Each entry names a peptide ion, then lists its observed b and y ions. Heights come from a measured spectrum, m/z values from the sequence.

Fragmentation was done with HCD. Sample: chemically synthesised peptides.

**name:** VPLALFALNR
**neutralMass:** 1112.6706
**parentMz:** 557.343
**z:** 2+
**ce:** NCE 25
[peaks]
175.1190(20) (y1)
197.1284(170) (b2)
289.1619(30) (y2)
310.2125(90) (b3)
381.2496(140) (b4)
402.2459(60) (y3)
459.2820(20) (y8 2+)
473.2831(130) (y4)
494.3337(110) (b5)
507.8084(999) (y9 2+)
620.3515(350) (y5)
641.4021(40) (b6)
712.4392(20) (b7)
733.4355(250) (y6)
804.4727(290) (y7)
917.5567(220) (y8)
1014.6095(50) (y9)
//

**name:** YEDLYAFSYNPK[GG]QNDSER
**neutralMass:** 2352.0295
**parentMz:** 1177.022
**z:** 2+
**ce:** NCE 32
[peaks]
175.1190(60) (y1)
293.1132(170) (b2)
304.1616(20) (y2)
391.1936(250) (y3)
408.1401(699) (b3)
506.2205(70) (y4)
521.2242(160) (b4)
620.2634(150) (y5)
684.2875(50) (b5)
748.3220(160) (y6)
755.3246(70) (b6)
902.3931(20) (b7)
973.4556(20) (y15 2+)
989.4251(10) (b8)
990.4599(60) (y7)
1087.5127(999) (y8)
1201.5555(470) (y9)
1364.6189(300) (y10)
1451.6510(659) (y11)
1598.7194(400) (y12)
1669.7565(350) (y13)
1832.8198(90) (y14)
//

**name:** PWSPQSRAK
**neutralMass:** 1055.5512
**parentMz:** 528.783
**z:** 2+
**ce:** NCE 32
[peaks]
147.1128(180) (y1)
218.1499(30) (y2)
284.1393(460) (b2)
343.7008(90) (y6 2+)
371.1714(250) (b3)
387.2169(60) (y7 2+)
480.2565(90) (y8 2+)
686.3944(609) (y6)
773.4265(999) (y7)
839.4158(20) (b7)
910.4530(50) (b8)
959.5057(280) (y8)
//

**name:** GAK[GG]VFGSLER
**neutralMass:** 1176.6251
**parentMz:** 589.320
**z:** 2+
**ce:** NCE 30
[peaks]
129.0659(10) (b2)
175.1190(80) (y1)
304.1616(30) (y2)
371.2037(539) (b3)
417.2456(30) (y3)
470.2722(200) (b4)
504.2776(60) (y4)
525.2905(250) (y8 2+)
560.8091(60) (y9 2+)
561.2991(430) (y5)
617.3406(60) (b5)
708.3675(999) (y6)
807.4359(719) (y7)
1049.5739(30) (y8)
//

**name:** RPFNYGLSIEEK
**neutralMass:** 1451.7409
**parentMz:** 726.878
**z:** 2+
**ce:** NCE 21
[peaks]
147.1128(370) (y1)
254.1611(90) (b2)
276.1554(999) (y2)
405.1980(270) (y3)
468.2403(40) (b8 2+)
515.2725(50) (b4)
518.2820(100) (y4)
589.3036(210) (b10 2+)
605.3141(160) (y5)
653.8250(210) (b11 2+)
678.3358(70) (b5)
775.4196(50) (y7)
848.4413(250) (b7)
1048.5575(360) (b9)
1177.6000(959) (b10)
1199.5942(40) (y10)
1296.6471(110) (y11)
1306.6426(480) (b11)
//